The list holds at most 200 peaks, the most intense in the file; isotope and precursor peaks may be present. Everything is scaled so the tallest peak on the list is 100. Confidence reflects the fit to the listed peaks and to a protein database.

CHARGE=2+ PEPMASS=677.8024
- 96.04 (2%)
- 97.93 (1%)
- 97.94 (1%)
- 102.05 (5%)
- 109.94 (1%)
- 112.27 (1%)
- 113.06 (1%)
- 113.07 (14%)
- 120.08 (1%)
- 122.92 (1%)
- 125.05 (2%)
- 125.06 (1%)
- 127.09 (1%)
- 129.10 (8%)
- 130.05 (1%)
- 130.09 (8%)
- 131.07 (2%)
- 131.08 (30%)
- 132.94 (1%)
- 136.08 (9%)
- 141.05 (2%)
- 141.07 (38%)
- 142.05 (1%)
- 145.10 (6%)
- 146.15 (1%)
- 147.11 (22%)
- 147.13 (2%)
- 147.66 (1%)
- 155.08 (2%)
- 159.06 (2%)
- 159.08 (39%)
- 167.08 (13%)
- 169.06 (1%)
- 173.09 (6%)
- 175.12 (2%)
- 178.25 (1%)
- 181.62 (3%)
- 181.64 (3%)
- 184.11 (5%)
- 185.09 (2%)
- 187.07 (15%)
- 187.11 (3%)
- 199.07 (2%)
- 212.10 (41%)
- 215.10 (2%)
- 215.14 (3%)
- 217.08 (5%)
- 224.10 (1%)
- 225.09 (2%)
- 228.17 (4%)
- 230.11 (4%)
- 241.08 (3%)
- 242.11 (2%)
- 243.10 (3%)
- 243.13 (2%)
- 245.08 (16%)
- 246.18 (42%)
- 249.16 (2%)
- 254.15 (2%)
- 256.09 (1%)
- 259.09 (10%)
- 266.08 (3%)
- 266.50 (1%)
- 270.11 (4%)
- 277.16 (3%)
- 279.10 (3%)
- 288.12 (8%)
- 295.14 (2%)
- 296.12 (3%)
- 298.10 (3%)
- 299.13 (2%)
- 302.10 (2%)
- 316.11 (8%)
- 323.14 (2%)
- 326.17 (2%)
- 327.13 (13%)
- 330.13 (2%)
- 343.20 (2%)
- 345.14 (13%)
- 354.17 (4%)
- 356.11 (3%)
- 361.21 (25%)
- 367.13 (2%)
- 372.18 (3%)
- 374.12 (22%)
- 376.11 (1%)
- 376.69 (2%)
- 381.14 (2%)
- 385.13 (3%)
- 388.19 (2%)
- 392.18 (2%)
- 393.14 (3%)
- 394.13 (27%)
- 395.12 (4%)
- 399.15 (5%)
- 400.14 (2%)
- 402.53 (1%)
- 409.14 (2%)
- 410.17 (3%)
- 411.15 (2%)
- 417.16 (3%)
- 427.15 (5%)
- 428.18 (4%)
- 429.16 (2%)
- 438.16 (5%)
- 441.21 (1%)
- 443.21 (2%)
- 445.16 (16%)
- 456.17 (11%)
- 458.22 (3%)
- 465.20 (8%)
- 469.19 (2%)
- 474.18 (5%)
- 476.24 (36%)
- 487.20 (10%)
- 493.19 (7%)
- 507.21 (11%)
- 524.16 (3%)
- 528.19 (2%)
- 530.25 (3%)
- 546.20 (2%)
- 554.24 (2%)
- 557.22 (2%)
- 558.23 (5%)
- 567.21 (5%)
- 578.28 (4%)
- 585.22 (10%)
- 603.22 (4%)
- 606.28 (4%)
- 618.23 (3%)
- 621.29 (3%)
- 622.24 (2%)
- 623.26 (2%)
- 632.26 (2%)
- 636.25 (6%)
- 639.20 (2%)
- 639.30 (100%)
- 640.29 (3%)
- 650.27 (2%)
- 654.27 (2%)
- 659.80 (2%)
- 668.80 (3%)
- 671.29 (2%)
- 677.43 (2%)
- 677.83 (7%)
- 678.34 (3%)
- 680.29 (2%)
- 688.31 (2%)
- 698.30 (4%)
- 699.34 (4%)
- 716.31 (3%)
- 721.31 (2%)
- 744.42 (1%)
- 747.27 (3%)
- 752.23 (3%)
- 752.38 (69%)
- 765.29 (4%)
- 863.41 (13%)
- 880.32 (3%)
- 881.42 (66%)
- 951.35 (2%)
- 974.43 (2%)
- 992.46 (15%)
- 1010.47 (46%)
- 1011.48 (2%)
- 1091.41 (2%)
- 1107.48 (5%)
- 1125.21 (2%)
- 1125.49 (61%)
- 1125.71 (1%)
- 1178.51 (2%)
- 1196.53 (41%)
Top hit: GTADEEIYDDVK 99%
Mods: none
Formula: C57H87N13O25
Theoretical neutral mass: 1353.5936 Da
Bonds covered: 10 of 11
Observed mass: 1353.590 Da
Residues the ladder does not order: G1-T2
Peak assignments:
  147.11 y1+
  246.18 y2+
  361.21 y3+
  476.24 y4+
  639.30 y5+
  752.38 y6+
  376.69 y6++
  881.42 y7+
  1010.47 y8+
  1125.49 y9+
  1196.53 y10+
  159.08 b2+
  230.11 b3+
  345.14 b4+
  474.18 b5+
  603.22 b6+
  716.31 b7+
  129.10 y1-H2O+
  130.09 y1-NH3+
  228.17 y2-H2O+
  343.20 y3-H2O+
  458.22 y4-H2O+
  621.29 y5-H2O+
  863.41 y7-H2O+
  992.46 y8-H2O+
  1107.48 y9-H2O+
  554.24 y9-H2O++
  1178.51 y10-H2O+
  640.29 y11-H2O++
  141.07 b2-H2O+
  212.10 b3-H2O+
  327.13 b4-H2O+
  456.17 b5-H2O+
  585.22 b6-H2O+
  698.30 b7-H2O+
  1091.41 b10-H2O+
  131.08 a2+
  688.31 a7+
  668.80 p-H2O++
  145.10 TA-CO internal
  155.08 TA-H2O internal
  173.09 TA internal
  187.07 AD internal
  187.11 DV-CO internal
  215.10 DV internal
  215.14 EI-CO internal
  217.08 DE-CO internal
  241.08 EE-H2O internal
  243.13 EI internal
  245.08 DE internal
  249.16 IY-CO internal
  259.09 EE internal
  270.11 TAD-H2O internal
  277.16 IY internal
  279.10 YD internal
  288.12 TAD internal
  298.10 ADE-H2O internal
  316.11 ADE internal
  330.13 DDV internal
  354.17 EEI-H2O internal
  356.11 DEE-H2O internal
  372.18 EEI internal
  374.12 DEE internal
  392.18 IYD internal
  394.13 YDD internal
  417.16 TADE internal
  445.16 ADEE internal
  487.20 DEEI internal
  493.19 YDDV internal
  507.21 IYDD internal
  102.05 imm. E
  136.08 imm. Y

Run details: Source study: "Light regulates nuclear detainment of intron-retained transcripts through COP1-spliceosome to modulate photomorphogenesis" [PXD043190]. Sample species: Arabidopsis thaliana. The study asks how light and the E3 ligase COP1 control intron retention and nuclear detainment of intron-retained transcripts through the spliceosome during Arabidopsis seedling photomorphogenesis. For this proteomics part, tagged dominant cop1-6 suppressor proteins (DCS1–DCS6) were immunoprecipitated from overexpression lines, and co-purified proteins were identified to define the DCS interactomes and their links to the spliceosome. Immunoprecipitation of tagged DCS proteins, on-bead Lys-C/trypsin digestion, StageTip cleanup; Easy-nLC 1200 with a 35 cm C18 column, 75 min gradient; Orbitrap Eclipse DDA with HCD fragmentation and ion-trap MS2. The sample: genotype: DCS2 overexpression (YFP tag); treatment: immunoprecipitation bait DCS2 (YFP tag). Digestion protease: trypsin. Fragment ions were generated by HCD.